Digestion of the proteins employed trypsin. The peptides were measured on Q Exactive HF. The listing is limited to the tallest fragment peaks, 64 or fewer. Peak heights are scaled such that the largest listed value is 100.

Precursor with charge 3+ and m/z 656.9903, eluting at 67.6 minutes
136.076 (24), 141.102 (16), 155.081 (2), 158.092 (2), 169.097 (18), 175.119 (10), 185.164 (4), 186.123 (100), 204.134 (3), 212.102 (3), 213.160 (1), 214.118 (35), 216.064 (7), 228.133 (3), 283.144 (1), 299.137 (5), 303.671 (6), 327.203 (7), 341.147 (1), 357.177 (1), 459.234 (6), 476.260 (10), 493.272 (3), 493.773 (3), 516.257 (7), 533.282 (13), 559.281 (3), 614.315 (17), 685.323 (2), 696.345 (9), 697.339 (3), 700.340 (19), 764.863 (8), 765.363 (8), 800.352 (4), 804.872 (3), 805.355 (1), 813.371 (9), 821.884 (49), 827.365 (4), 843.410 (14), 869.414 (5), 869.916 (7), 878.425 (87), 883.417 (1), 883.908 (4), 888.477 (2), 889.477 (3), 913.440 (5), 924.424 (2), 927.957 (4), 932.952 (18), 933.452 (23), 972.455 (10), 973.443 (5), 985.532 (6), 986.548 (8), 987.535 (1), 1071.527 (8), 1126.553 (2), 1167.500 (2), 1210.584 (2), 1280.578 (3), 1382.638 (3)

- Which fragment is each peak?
  175.119 is y1 | 476.260 is y4 | 533.282 is y5 | 696.345 is y6 | 843.410 is y7 | 972.455 is y8 | 1071.527 is y9 | 614.315 is y10++ | 700.340 is y12++ | 764.863 is y13++ | 821.884 is y14++ | 878.425 is y15++ | 927.957 is y16++ | 214.118 is b2 | 327.203 is b3 | 1126.553 is b10 | 158.092 is y1-NH3 | 459.234 is y4-NH3 | 516.257 is y5-NH3 | 1382.638 is y12-NH3 | 813.371 is y14-NH3++ | 869.414 is y15-H2O++ | 869.916 is y15-NH3++ | 186.123 is a2 | 155.081 is int GP | 185.164 is int VI-CO | 212.102 is int GPG | 213.160 is int VI | 228.133 is int IN | 357.177 is int INE | 136.076 is imm(Y) | 765.363 is y13++ iso1

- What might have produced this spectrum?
  1) NVINEGDRVEFYGPGFR (prob. 0.99)

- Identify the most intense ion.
  At m/z 186.123 the ion is a2, which denotes the first 2 residues (NV), charge 1+, minus CO.

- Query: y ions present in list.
  y1, y4, y5, y6, y7, y8, y9, y10, y12, y13, y14, y15 and y16.